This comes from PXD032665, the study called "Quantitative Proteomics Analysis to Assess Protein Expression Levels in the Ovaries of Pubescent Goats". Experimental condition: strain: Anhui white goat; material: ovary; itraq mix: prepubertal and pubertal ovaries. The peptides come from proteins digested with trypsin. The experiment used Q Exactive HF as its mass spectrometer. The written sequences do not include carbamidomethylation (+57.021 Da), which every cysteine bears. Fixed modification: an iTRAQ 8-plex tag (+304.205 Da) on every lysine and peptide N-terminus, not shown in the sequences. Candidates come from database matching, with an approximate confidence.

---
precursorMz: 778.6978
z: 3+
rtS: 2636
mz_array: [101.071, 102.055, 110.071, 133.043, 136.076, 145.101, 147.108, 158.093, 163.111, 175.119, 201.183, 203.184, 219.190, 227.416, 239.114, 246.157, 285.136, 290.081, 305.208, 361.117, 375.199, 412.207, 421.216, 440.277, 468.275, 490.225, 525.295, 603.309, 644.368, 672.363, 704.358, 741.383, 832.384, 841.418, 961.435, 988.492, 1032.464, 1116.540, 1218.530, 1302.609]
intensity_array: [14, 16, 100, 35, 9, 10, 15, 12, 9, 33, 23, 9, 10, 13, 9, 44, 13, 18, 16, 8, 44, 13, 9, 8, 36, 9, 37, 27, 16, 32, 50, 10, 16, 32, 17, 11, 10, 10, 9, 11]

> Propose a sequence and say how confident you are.
1) YGFCEAADQFHTLDEAR - 99%

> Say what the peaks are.
175.12 is y1 | 246.16 is y2 | 375.20 is y3 | 490.23 is y4 | 603.31 is y5 | 704.36 is y6 | 841.42 is y7 | 421.22 is y7++ | 988.49 is y8 | 1116.54 is y9 | 1302.61 is y11 | 468.28 is b1 | 525.30 is b2 | 672.36 is b3 | 832.38 is b4 | 961.44 is b5 | 1032.46 is b6 | 1218.53 is b8 | 158.09 is y1-NH3 | 412.21 is y7-H2O++ | 440.28 is a1 | 644.37 is a3 | 239.11 is internal HT | 285.14 is internal FH | 290.08 is internal CE | 361.12 is internal CEA | 101.07 is imm. Q | 102.06 is imm. E | 110.07 is imm. H | 133.04 is imm. C(cam) | 136.08 is imm. Y

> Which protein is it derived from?
Complement component C8 gamma chain (A0A8C2RWR3), residues 291 to 307; the same sequence is also encoded elsewhere (other genes: 1).

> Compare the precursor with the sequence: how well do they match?
Expected m/z 778.6969; deviation +1.1 ppm.